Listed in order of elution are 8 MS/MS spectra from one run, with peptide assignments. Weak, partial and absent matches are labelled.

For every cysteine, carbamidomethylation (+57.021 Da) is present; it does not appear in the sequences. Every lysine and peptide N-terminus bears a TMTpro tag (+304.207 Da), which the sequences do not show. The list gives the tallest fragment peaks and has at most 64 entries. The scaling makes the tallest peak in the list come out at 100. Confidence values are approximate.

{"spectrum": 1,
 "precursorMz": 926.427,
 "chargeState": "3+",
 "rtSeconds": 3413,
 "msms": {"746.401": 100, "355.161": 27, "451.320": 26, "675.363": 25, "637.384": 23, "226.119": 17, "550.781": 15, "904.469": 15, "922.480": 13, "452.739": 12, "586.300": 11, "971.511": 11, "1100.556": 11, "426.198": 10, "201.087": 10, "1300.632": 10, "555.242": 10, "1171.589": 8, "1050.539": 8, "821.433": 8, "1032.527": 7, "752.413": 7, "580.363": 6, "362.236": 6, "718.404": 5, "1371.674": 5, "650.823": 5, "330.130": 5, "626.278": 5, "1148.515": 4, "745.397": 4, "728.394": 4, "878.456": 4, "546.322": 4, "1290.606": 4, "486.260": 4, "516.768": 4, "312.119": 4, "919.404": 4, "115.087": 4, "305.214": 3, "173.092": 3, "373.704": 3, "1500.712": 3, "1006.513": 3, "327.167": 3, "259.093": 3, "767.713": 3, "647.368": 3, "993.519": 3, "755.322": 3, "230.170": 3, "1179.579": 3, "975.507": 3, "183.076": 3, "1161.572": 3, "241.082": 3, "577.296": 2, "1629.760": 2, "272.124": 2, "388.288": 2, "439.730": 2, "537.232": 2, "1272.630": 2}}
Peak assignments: 451.320 is y1 +K; 580.363 is y2 +E; 637.384 is y3 +G; 752.413 is y4 +D; 919.404 is y5 +S[Phospho]; 1148.515 is y8 +GAT; 362.236 is b1 +G; 546.322 is b3 +PS; 675.363 is b4 +E; 746.401 is b5 +A; 971.511 is b7 +PQ; 1100.556 is b8 +E; 1171.589 is b9 +A; 1300.632 is b10 +E; 1371.674 is b11 +A; 1500.712 is b12 +E; 1629.760 is b13 +E; 821.433 is y5-H3PO4; 922.480 is y6-H3PO4; 993.519 is y7-H3PO4; 1050.539 is y8-H3PO4; 1179.579 is y9-H3PO4; 728.394 is b5-H2O; 647.368 is a4; 718.404 is a5; 173.092 is int AT; 183.076 is int EA-H2O; 201.087 is int EA; 226.119 is int PQ; 241.082 is int EE-H2O; 259.093 is int EE; 272.124 is int AEA; 312.119 is int EAE-H2O; 330.130 is int EAE; 355.161 is int PQE; 426.198 is int EAPQ; 555.242 is int PQEAE; 626.278 is int PQEAEA; 305.214 is intact tag
Possible identities: {"GPSEAPQEAEAEEGATS[Phospho]DGEK": 0.98}
Share of listed intensity explained: 77%
Bond coverage: 16 of 20
Organism: Mus musculus
Neutral mass: 2776.259 Da

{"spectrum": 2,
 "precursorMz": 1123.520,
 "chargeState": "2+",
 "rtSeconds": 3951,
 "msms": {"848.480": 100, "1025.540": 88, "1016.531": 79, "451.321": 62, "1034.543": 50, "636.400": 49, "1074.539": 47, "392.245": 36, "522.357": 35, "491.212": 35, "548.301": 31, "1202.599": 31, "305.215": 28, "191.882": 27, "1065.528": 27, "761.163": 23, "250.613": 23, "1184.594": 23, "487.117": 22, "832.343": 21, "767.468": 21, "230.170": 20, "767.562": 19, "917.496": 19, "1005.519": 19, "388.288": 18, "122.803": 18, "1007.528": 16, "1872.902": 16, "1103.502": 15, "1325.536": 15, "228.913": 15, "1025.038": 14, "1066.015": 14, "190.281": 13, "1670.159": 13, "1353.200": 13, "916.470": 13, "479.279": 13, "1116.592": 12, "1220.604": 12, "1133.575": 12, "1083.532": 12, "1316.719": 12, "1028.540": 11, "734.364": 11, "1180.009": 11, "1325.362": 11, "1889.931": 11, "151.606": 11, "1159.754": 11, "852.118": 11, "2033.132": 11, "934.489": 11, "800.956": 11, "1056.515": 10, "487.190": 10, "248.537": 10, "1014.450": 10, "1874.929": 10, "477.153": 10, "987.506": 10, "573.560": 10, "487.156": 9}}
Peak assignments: 451.321 is y1 +K; 522.357 is y2 +A; 636.400 is y3 +N; 848.480 is y5 +PD; 392.245 is b1 +S; 479.279 is b2 +S; 832.343 is b5 +S[Phospho]GE; 1103.502 is b8 +SLA; 917.496 is y6-H3PO4; 1116.592 is y8-H3PO4; 1316.719 is y10-H3PO4; 548.301 is b3-H3PO4; 734.364 is b5-H3PO4; 934.489 is b7-H3PO4; 1014.450 is b7-H2O; 1005.519 is b8-H3PO4; 1133.575 is b9-H3PO4; 305.215 is intact tag
Possible identities: {"SSS[Phospho]GESLAQS[Phospho]PDNAK": 0.98}
Share of listed intensity explained: 35%
Bond coverage: 8 of 14
Organism: Mus musculus
Neutral mass: 2245.025 Da

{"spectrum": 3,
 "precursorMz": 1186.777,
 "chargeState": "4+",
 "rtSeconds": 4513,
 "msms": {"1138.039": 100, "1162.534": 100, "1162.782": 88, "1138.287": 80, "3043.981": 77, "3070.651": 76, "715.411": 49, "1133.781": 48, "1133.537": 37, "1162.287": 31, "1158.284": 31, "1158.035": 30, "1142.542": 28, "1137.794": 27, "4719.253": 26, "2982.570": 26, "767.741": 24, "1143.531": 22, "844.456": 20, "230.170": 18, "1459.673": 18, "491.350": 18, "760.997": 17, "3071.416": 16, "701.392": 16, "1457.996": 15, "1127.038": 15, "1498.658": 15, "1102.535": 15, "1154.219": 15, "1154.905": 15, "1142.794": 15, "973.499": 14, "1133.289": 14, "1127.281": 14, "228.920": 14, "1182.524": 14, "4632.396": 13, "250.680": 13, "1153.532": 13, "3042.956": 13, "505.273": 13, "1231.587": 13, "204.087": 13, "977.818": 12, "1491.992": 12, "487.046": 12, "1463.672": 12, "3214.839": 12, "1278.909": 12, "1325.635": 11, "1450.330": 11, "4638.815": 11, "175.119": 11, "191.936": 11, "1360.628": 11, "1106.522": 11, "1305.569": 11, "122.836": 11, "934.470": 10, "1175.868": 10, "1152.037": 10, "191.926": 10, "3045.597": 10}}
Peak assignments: 175.119 is y1 +R; 505.273 is y5; 715.411 is y7 +PL; 844.456 is y8 +E; 973.499 is y9 +E; 1102.535 is y10 +E; 1231.587 is y11 +E; 1360.628 is y12 +E; 1498.658 is y23-NH3^2; 1162.287 is precursor-H3PO4^4; 1182.524 is precursor-NH3^4; 1162.534 is precursor-H3PO4^4 13C; 1162.782 is precursor-H3PO4^4 13C2
Possible identities: {"S[Phospho]VS[Phospho]ETSEDKKDEESDEEEEEEEEEEPLGATTR": 0.15, "SVS[Phospho]ETS[Phospho]EDKKDEESDEEEEEEEEEEPLGATTR": 0.15, "S[Phospho]VSETS[Phospho]EDKKDEESDEEEEEEEEEEPLGATTR": 0.10, "SVS[Phospho]ETSEDKKDEES[Phospho]DEEEEEEEEEEPLGATTR": 0.10, "other": 0.50}
These differ only in where the modification sits.
Neutral mass: 4743.079 Da

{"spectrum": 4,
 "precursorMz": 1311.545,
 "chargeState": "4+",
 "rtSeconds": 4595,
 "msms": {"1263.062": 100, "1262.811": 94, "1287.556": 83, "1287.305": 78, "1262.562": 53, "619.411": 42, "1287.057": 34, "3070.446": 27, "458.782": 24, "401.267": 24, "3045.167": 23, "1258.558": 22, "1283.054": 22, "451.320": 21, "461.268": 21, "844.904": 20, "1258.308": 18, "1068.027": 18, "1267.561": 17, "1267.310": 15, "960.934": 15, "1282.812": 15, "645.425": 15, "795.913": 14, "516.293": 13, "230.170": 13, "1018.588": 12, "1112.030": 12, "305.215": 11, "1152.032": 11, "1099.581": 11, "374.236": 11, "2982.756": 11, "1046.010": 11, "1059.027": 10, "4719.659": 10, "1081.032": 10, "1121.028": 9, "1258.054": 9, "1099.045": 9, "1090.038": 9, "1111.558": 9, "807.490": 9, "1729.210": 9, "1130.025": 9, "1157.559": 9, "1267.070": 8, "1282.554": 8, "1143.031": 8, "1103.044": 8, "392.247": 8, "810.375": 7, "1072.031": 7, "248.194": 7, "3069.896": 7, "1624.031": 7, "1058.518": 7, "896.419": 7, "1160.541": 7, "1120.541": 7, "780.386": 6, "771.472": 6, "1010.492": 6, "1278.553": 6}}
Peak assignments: 451.320 is y1 +K; 645.425 is y3 +PP; 401.267 is y4^2 +R; 458.782 is y5^2 +D; 516.293 is y6^2 +D; 896.419 is y12^2; 960.934 is y13^2 +E; 1729.210 is y25^2; 780.386 is b9-H3PO4^2; 844.904 is b10-H3PO4^2; 1287.057 is precursor-H3PO4^4; 305.215 is intact tag; 1287.305 is precursor-H3PO4^4 13C; 1287.556 is precursor-H3PO4^4 13C2
Possible identities: {"S[Phospho]AAGS[Phospho]EKEEEPEEEEEEEEEYDEEEEEEDDDRPPK": 0.90}
Share of listed intensity explained: 31%
Bond coverage: 8 of 34
Organism: Mus musculus
Neutral mass: 5242.151 Da

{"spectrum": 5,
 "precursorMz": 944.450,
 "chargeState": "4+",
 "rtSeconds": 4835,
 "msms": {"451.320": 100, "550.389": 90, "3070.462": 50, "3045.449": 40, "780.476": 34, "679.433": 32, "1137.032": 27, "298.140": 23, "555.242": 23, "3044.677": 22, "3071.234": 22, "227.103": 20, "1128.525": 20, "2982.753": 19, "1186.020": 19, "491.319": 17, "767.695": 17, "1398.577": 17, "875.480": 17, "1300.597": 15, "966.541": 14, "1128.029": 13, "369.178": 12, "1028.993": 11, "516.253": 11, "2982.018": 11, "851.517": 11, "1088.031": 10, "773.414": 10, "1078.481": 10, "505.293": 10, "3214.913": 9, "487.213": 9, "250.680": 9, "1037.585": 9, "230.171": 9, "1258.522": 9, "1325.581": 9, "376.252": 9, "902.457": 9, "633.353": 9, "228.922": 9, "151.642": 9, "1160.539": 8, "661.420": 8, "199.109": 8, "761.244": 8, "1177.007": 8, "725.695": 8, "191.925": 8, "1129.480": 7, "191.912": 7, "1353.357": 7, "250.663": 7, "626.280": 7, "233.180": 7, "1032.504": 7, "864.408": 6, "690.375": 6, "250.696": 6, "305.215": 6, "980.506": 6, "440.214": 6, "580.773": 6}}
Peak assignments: 451.320 is y1 +K; 550.389 is y2 +V; 679.433 is y3 +E; 780.476 is y4 +T; 851.517 is y5 +A; 966.541 is y6 +D; 1037.585 is y7 +A; 376.252 is b1 +A; 505.293 is b2 +E; 633.353 is b4 +GA; 690.375 is b5 +G; 1129.480 is b8 +T[Phospho]EE; 1258.522 is b9 +E; 1186.020 is b16^2; 661.420 is y3-H2O; 773.414 is b6-H3PO4; 902.457 is b7-H3PO4; 1160.539 is b9-H3PO4; 1398.577 is b11-H3PO4; 1028.993 is b14-H3PO4^2; 1137.032 is b16-H3PO4^2; 1177.007 is b16-H2O^2; 1325.581 is b19-NH3^2; 199.109 is int EP-CO; 227.103 is int EP; 875.480 is int PKESE; 305.215 is intact tag
Possible identities: {"AEGAGT[Phospho]EEEGT[Phospho]PKESEPQAAADATEVK": 0.98}
Share of listed intensity explained: 52%
Bond coverage: 14 of 26
Organism: Mus musculus
Neutral mass: 3773.771 Da

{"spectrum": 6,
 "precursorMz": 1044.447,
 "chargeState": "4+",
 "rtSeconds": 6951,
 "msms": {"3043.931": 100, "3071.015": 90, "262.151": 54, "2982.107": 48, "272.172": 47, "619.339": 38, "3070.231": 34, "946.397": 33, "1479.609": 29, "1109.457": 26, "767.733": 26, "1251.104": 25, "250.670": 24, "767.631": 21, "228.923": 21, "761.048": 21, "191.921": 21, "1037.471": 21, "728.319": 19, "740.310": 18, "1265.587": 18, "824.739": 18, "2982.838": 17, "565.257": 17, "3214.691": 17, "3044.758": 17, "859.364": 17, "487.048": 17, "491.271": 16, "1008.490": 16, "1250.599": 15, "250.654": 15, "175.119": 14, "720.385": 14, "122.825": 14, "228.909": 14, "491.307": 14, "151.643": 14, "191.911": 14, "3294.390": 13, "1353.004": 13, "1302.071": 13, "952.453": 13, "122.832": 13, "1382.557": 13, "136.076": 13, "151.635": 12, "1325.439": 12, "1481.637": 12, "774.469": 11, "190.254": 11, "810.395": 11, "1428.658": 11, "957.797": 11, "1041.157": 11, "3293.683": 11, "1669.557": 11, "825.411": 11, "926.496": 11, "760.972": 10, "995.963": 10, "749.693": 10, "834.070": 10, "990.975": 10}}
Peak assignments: 175.119 is y1 +R; 262.151 is y2 +S; 565.257 is y5 +STD; 728.319 is y6 +Y; 859.364 is y7 +M; 946.397 is y8 +S; 1109.457 is y9 +Y; 1382.557 is y12 +GSE; 1479.609 is y13 +P; 740.310 is y13^2; 491.271 is b2 +AD; 619.339 is b4 +GA; 720.385 is b5 +T; 1037.471 is b8 +SDD; 1265.587 is b10 +LD; 136.076 is Y immonium
Possible identities: {"ADGATSDDLDLHDDRLS[Phospho]YLS[Phospho]APGSEYSMYSTDSR": 0.50, "ADGATSDDLDLHDDRLSY[Phospho]LS[Phospho]APGSEYSMYSTDSR": 0.20, "ADGATSDDLDLHDDRLS[Phospho]Y[Phospho]LSAPGSEYSMYSTDSR": 0.20}
These differ only in where the modification sits.
Organism: Mus musculus
Neutral mass: 4173.759 Da

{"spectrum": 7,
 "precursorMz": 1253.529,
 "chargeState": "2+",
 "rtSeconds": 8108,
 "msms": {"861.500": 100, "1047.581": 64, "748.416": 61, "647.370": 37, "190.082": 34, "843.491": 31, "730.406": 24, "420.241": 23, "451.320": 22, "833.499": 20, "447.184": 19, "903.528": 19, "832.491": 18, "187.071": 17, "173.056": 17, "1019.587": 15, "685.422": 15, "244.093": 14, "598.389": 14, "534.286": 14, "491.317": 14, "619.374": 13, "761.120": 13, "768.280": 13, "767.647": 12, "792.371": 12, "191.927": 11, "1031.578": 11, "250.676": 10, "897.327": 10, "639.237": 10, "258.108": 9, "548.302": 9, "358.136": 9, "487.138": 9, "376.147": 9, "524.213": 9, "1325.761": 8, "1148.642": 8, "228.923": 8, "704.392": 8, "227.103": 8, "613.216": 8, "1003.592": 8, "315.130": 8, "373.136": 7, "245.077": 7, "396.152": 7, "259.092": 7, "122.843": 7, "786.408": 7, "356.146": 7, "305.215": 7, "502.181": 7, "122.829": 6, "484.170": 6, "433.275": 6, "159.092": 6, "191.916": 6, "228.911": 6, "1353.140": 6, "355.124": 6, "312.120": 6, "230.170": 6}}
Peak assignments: 190.082 is y2 +GN; 376.147 is y4 +GE; 447.184 is y5 +A; 420.241 is b1 +D; 534.286 is b2 +N; 647.370 is b3 +L; 748.416 is b4 +T; 861.500 is b5 +L; 1047.581 is b6 +W; 173.056 is y2-NH3; 358.136 is y4-H2O; 730.406 is b4-H2O; 843.491 is b5-H2O; 619.374 is a3; 1019.587 is a6; 187.071 is int GE; 244.093 is int DQ; 245.077 is int DE; 258.108 is int EAG; 259.092 is int EE; 315.130 is int AGEG; 355.124 is int QDE-H2O; 373.136 is int QDE; 502.181 is int QDEE; 159.092 is W immonium; 305.215 is intact tag
Possible identities: {"DNLTLWTS[Phospho]DQQDEEAGEGN": 0.95}
Share of listed intensity explained: 60%
Bond coverage: 9 of 18
Organism: Mus musculus
Neutral mass: 2505.043 Da

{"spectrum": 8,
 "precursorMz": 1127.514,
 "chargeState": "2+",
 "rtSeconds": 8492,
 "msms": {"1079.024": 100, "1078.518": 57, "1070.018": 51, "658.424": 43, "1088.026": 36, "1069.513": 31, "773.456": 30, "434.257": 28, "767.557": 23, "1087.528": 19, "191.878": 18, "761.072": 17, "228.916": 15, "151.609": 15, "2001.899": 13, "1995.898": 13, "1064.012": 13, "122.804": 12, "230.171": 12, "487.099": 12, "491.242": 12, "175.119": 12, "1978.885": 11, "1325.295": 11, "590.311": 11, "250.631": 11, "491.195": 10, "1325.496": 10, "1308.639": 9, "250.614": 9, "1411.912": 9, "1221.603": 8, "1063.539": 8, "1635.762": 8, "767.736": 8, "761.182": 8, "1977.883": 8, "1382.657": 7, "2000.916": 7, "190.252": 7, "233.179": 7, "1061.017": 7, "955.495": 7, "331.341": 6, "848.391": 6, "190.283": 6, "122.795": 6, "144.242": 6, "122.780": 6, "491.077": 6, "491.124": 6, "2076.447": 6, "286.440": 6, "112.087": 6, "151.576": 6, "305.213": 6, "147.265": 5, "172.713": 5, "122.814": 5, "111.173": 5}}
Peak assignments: 175.119 is y1 +R; 658.424 is y6; 773.456 is y7 +D; 1221.603 is y11; 1308.639 is y12 +S; 434.257 is b1 +E; 1635.762 is y15-H3PO4; 590.311 is b3-H3PO4; 848.391 is b5-H3PO4; 1078.518 is precursor-H3PO4^2; 112.087 is R-NH3 immonium; 305.213 is intact tag; 1079.024 is precursor-H3PO4^2 13C
Possible identities: {"ESS[Phospho]EESGEFDDLVSALR": 0.75, "ES[Phospho]SEESGEFDDLVSALR": 0.25}
These differ only in where the modification sits.
Organism: Mus musculus
Neutral mass: 2253.013 Da

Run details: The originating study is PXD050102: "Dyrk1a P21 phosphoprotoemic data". The sample was sourced from Mus musculus. Recorded for this sample: material: whole brain; time: postnatal day 21; extract: phosphopeptide immunoaffinity enrichment. The proteins underwent trypsin digestion. Fragmentation was carried out by HCD, with Orbitrap Fusion as the instrument.